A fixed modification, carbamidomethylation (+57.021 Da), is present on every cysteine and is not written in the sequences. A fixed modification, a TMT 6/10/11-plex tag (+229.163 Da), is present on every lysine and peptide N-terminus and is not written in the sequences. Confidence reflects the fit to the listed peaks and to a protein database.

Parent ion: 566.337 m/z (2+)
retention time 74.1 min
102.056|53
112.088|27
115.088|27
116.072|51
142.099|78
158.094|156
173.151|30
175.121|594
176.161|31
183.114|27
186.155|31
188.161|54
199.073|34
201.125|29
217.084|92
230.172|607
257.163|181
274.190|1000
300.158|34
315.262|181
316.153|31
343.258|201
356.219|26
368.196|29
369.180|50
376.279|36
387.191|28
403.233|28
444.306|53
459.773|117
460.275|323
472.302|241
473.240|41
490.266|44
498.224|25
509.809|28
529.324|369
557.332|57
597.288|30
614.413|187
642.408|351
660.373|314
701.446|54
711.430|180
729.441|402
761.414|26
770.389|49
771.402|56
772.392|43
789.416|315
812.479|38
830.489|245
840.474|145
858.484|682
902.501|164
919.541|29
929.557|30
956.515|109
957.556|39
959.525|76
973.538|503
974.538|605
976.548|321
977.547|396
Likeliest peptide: IEGISEVR
Match probability: 0.99
Modifications: only the fixed ones
Chemical formula: C46[13C]4H87N12[15N]O16
Matched intensity: 69%
Bonds covered: 7 of 7
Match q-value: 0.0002
Precursor neutral mass: 1130.659 Da
Fragment assignments: 102.056: E immonium; 112.088: R-NH3 immonium; 158.094: y_1-NH3; 175.121: y_1; 183.114: int IS-H2O; 199.073: int SE-H2O; 201.125: int IS; 217.084: int SE; 230.172: intact tag; 257.163: y_2-NH3; 274.190: y_2; 300.158: int EGI; 315.262: a_1; 316.153: int SEV; 343.258: b_1; 387.191: int EGIS; 403.233: y_3; 444.306: a_2; 472.302: b_2; 473.240: y_4-NH3; 490.266: y_4; 529.324: b_3; 557.332: prec-H2O++; 614.413: a_4; 642.408: b_4; 660.373: y_6; 701.446: a_5; 711.430: b_5-H2O; 729.441: b_5; 771.402: y_7-H2O; 772.392: y_7-NH3; 789.416: y_7; 830.489: a_6; 840.474: b_6-H2O; 858.484: b_6; 929.557: a_7; 957.556: b_7

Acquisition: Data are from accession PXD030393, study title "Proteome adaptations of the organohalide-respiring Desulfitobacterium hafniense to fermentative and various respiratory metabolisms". Source organism: Desulfitobacterium hafniense DCB-2. Experimental condition: strain: DCB-2; material: cells; extract: OFF-Gel peptide fraction; fraction: 02. Proteins were cut into peptides with trypsin. Tandem mass spectra were obtained on Orbitrap Fusion Lumos by means of HCD fragmentation.